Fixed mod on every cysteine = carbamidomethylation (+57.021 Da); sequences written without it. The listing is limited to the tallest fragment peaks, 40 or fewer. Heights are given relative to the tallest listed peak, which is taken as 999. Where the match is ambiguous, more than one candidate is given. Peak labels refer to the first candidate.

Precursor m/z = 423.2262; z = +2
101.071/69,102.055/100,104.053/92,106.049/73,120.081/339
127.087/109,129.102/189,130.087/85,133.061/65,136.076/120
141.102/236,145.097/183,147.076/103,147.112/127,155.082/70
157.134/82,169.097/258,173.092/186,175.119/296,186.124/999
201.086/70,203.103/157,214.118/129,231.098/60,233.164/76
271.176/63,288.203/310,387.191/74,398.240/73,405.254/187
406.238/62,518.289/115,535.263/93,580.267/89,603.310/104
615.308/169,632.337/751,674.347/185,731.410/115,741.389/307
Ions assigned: 175.119 = y1 | 288.203 = y2 | 518.289 = y4 | 632.337 = y5 | 731.410 = y6 | 214.118 = b2 | 271.176 = y2-17 | 615.308 = y5-17 | 186.124 = a2 | 203.103 = internal TE-28 | 231.098 = internal TE | 102.055 = imm E
Shortlist:
* NVNTEIR, 0.99
Mods: none
Molecular formula: C34H60N12O13
Calculated monoisotopic mass: 844.4403 Da
Precursor error: -2.9 ppm
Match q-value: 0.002
Residues the ladder does not order: T4-E5

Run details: Enzymatic digestion was performed using trypsin. Spectra from Q Exactive HF, fragmentation method HCD.